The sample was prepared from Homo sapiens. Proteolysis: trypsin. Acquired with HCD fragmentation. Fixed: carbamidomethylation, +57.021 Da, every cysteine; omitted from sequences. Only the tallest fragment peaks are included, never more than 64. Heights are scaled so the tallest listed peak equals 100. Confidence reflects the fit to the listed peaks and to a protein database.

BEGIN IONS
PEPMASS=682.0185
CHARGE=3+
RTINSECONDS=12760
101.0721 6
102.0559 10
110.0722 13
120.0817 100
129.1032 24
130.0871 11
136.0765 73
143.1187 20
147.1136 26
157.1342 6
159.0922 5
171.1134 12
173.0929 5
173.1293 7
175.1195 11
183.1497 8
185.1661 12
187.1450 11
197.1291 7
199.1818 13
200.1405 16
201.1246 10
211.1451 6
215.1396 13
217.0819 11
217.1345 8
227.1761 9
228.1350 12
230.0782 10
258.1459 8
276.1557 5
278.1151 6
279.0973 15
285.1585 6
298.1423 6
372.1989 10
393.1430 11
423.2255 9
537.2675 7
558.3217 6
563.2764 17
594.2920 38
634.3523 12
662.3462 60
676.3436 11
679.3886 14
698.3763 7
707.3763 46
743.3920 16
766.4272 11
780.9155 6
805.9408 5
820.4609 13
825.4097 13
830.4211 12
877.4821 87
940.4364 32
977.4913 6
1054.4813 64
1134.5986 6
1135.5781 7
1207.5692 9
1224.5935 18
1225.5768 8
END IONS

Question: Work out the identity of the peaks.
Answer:
147.11  y1 +K
276.16  y2 +E
423.23  y3 +F
537.27  y4 +N
594.29  y5 +G
707.38  y6 +L
820.46  y7 +I
877.48  y8 +G
563.28  b5
662.35  b6 +V
825.41  b7 +Y
940.44  b8 +D
1054.48  b9 +N
1224.59  b11 +IG
129.10  y1-H2O
130.09  y1-NH3
258.15  y2-H2O
1207.57  b11-NH3
634.35  a6
676.34  precursor-NH3^3
143.12  int(IG-CO)
171.11  int(IG)
199.18  int(IL-CO)
200.14  int(NI-CO)
227.18  int(IL)
228.14  int(NI)
230.08  int(DN)
279.10  int(YD)
285.16  int(NIG)
393.14  int(YDN)
102.06  immonium E
120.08  immonium F
136.08  immonium Y

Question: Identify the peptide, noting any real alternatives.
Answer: RAMFGVYDNIGILGNFEK
Estimated probability: 99%
Not ruled out: none close

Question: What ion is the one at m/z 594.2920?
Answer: Ion y5 is the peak at m/z 594.2920: the last 5 residues (GNFEK), charge 1+.

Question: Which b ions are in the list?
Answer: b5, b6, b7, b8, b9 and b11.

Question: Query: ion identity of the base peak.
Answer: What appears at m/z 120.0817 is immonium F, namely the immonium ion of phenylalanine.